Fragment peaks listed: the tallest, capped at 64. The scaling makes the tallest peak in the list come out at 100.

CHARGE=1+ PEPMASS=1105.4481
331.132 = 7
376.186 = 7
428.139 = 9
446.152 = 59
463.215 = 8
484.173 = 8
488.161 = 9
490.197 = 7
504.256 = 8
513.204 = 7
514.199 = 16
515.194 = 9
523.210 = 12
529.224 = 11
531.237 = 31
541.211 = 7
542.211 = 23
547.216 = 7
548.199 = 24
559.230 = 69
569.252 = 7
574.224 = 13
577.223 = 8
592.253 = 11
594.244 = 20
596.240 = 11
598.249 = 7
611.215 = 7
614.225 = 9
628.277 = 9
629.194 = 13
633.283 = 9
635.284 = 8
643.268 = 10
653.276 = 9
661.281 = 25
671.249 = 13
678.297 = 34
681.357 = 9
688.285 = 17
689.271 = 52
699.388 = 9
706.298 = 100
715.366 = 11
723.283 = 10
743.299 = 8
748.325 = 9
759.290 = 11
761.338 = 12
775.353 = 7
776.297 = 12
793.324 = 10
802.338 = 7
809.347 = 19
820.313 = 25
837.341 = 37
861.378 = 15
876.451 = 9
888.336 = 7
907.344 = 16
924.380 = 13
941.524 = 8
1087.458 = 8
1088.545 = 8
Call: NESDLFMSY
Assignment confidence: secure, 99%
Molecular formula: C48H68N10O18S
Mass error: -2.3 ppm
Source protein: Macrophage-capping protein (CAPG, P40121)
Species: Homo sapiens
Fragment assignments:
331.132 = 7 = b3
376.186 = 7 = internal DLF
428.139 = 9 = b4-H2O
446.152 = 59 = b4
463.215 = 8 = internal SDLF
484.173 = 8 = unknown
488.161 = 9 = unknown
490.197 = 7 = unknown
504.256 = 8 = unknown
513.204 = 7 = unknown
514.199 = 16 = unknown
515.194 = 9 = unknown
523.210 = 12 = unknown
529.224 = 11 = y4-H2O
531.237 = 31 = a5
541.211 = 7 = b5-H2O
542.211 = 23 = b5-NH3
547.216 = 7 = y4
548.199 = 24 = unknown
559.230 = 69 = b5
569.252 = 7 = unknown
574.224 = 13 = unknown
577.223 = 8 = unknown
592.253 = 11 = unknown
594.244 = 20 = unknown
596.240 = 11 = unknown
598.249 = 7 = unknown
611.215 = 7 = unknown
614.225 = 9 = unknown
628.277 = 9 = unknown
629.194 = 13 = unknown
633.283 = 9 = unknown
635.284 = 8 = unknown
643.268 = 10 = unknown
653.276 = 9 = unknown
661.281 = 25 = unknown
671.249 = 13 = unknown
678.297 = 34 = unknown
681.357 = 9 = unknown
688.285 = 17 = b6-H2O
689.271 = 52 = b6-NH3
699.388 = 9 = unknown
706.298 = 100 = b6
715.366 = 11 = unknown
723.283 = 10 = unknown
743.299 = 8 = unknown
748.325 = 9 = unknown
759.290 = 11 = unknown
761.338 = 12 = unknown
775.353 = 7 = y6
776.297 = 12 = unknown
793.324 = 10 = unknown
802.338 = 7 = unknown
809.347 = 19 = a7
820.313 = 25 = b7-NH3
837.341 = 37 = b7
861.378 = 15 = unknown
876.451 = 9 = unknown
888.336 = 7 = unknown
907.344 = 16 = b8-NH3
924.380 = 13 = b8
941.524 = 8 = unknown
1087.458 = 8 = parent-H2O
1088.545 = 8 = unknown

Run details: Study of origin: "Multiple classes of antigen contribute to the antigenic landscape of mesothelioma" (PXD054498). Source organism: Homo sapiens. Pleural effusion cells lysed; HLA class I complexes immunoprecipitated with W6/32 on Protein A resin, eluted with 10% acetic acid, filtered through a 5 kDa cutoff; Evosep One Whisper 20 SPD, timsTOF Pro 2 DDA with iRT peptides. Sample details: material: pleural effusion cells; clinical group: epithelioid malignant pleural mesothelioma; extract: HLA class I peptides (W6/32 immunoprecipitation). Enzyme field: none; sample not digested. Note that the instrument was Bruker Daltonics timsTOF series.